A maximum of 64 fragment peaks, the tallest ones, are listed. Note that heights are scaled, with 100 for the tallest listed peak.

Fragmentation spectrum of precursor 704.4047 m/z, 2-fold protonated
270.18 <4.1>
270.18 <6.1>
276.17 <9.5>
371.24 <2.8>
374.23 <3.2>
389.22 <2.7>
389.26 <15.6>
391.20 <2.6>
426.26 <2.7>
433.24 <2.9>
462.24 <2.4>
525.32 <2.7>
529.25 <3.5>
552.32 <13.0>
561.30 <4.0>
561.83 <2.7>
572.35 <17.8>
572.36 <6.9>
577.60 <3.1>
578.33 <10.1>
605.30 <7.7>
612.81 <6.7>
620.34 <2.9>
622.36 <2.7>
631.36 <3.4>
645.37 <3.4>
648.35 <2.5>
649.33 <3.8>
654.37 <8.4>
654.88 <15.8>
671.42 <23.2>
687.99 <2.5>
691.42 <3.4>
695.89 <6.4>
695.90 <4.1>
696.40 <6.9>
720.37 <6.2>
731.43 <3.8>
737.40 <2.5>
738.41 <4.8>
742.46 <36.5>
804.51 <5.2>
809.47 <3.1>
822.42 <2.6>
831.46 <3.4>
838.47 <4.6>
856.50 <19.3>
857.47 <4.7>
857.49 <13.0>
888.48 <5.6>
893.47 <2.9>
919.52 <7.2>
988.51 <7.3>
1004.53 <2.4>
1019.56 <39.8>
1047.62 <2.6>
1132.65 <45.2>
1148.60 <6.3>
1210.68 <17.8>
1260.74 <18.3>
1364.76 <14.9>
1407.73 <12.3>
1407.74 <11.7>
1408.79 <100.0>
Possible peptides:
  FKLYNAVGQLVR | 0.99
Modifications: none
Molecular formula: C66H106N18O16
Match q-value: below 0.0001
Source protein: T9SS C-terminal target domain-containing protein (D1632_15930, A0A3M7L8W7)
Protein positions: 919-930
Species: Chryseobacterium nematophagum
Stretches of unproven order: G8-R12
Peak labels:
ion	m/z
b2	276.17
b3-18	371.24
b3	389.26
LYNA internal	462.24
b4	552.32
y5	572.35
y11-17^2	622.36
b5-18	648.35
b5-17	649.33
y6	671.42
precursor-17^2	695.90
precursor-17^2 M+1	696.40
b6-17	720.37
b6	737.40
y7	742.46
y8	856.50
b9-17	1004.53
y9	1019.56
y10	1132.65
y11	1260.74
Probably mixed in: TPYKDLLGFNIK (2+, m/z 704.90): y5 578.33, b5 605.30, b7 831.46, b8 888.48, y8 919.52, y9 1047.62, y10 1210.68

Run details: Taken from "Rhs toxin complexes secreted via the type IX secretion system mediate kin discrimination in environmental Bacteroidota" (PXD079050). Organism(s): Chryseobacterium nematophagum. Sample details: material: culture supernatant (secreted proteins); genotype: wild type; time: overnight culture; extract: TCA precipitation. The protease used was trypsin. Measured on timsTOF HT.